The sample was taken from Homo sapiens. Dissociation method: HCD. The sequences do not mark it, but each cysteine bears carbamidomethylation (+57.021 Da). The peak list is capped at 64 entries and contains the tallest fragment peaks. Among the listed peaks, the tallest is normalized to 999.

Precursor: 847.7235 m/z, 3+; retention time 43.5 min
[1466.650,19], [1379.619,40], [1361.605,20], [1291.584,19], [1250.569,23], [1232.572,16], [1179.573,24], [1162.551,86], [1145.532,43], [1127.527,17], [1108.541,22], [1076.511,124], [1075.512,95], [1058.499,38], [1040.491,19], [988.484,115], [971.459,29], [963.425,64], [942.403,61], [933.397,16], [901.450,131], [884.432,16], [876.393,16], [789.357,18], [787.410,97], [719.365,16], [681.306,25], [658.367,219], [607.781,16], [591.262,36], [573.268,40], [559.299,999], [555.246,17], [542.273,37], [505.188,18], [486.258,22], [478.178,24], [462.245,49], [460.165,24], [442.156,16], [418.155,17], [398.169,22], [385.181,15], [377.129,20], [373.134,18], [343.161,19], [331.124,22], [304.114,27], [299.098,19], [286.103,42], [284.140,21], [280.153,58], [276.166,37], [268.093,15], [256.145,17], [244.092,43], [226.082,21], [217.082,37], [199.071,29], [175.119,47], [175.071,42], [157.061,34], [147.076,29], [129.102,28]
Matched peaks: 147.076 -> a2 | 157.061 -> b2-H2O | 175.071 -> b2 | 175.119 -> y1 | 199.071 -> int DT-H2O | 217.082 -> int DT | 244.092 -> b3-H2O | 256.145 -> int PW-CO | 276.166 -> y2 | 280.153 -> y4++ | 284.140 -> int PW | 286.103 -> int SDT-H2O | 304.114 -> int SDT | 331.124 -> int SNE | 343.161 -> int NEV | 377.129 -> b4 | 418.155 -> int SSNE | 460.165 -> b5-H2O | 462.245 -> y3 | 478.178 -> b5 | 486.258 -> int LKED | 542.273 -> y4-NH3 | 559.299 -> y4 | 573.268 -> b11-H2O++ | 591.262 -> b6 | 658.367 -> y5 | 681.306 -> b13-H2O++ | 787.410 -> y6 | 884.432 -> y7-NH3 | 901.450 -> y7 | 933.397 -> b18-H2O++ | 942.403 -> b18++ | 963.425 -> b9 | 971.459 -> y8-NH3 | 988.484 -> y8 | 1058.499 -> b10-H2O | 1075.512 -> y9 | 1076.511 -> b10 | 1145.532 -> b11-H2O | 1162.551 -> y10 | 1232.572 -> b12-H2O | 1250.569 -> b12 | 1291.584 -> y11 | 1361.605 -> b13-H2O | 1379.619 -> b13 | 1466.650 -> b14
Top candidate: SSSDTLKEDLSSESSSNEVPWTR
Posterior probability: 99%
Mods: none
Chemical formula: C104H165N29O45
Theoretical neutral mass: 2540.1514 Da
Intensity explained: 90%
Protein: Protein FAM221B (FAM221B, A6H8Z2)
Position in protein: 119-141
Order not fixed by the main ion series: S3-D4, K7-D9